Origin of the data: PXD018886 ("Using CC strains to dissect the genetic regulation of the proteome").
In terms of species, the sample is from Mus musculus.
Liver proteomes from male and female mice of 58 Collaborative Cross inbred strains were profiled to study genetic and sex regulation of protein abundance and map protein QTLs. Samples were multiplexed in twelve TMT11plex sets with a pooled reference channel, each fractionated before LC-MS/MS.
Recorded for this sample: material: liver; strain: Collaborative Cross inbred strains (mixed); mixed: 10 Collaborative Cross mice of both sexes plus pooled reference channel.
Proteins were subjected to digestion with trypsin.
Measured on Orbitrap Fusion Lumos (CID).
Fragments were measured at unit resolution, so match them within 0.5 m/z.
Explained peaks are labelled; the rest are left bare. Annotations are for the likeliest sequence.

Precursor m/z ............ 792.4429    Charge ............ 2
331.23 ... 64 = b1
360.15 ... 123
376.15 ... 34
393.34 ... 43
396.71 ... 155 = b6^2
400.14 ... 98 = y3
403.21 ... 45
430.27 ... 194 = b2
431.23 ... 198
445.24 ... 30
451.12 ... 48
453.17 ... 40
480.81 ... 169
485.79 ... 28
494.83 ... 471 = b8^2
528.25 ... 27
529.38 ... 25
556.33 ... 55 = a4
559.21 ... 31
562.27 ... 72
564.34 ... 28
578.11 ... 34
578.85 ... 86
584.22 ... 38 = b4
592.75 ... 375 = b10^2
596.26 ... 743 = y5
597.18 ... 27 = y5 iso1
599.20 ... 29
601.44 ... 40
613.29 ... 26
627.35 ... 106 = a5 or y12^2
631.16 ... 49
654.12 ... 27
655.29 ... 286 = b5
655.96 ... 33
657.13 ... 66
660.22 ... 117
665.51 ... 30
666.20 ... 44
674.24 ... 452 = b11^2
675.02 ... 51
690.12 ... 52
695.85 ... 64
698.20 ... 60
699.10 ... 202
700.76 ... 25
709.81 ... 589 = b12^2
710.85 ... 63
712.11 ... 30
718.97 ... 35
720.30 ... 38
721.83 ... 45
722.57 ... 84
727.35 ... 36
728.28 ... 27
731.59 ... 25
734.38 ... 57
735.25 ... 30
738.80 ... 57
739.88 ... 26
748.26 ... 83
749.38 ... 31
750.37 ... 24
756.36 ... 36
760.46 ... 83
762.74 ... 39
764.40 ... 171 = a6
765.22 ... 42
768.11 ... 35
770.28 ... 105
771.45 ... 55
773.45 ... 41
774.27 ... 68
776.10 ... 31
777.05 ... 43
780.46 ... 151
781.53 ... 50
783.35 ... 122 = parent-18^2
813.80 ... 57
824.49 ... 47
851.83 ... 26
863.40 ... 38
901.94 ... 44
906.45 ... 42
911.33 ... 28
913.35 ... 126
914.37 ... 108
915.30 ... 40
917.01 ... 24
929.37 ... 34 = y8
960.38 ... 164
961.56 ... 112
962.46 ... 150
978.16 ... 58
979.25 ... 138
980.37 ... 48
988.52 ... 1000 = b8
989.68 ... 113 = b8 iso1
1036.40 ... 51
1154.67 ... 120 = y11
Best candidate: [+229.1629]-TVPGAHPVPVYAF
Match confidence: 99%
PTMs: a TMT 6/10/11-plex tag on the N-terminus; Monoisotopic mass: 1582.8711 Da; Intensity explained: 52%; Backbone bonds with an ion: 9 of 12; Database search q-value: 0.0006; From protein: Protein PML (Pml, Q60953); Residues: 455-467; Neutral mass: 1582.871 Da; Peptide ends: one end was not made by the enzyme; Order not shown by the fragments: P3-G4, P7-V8, P9-V10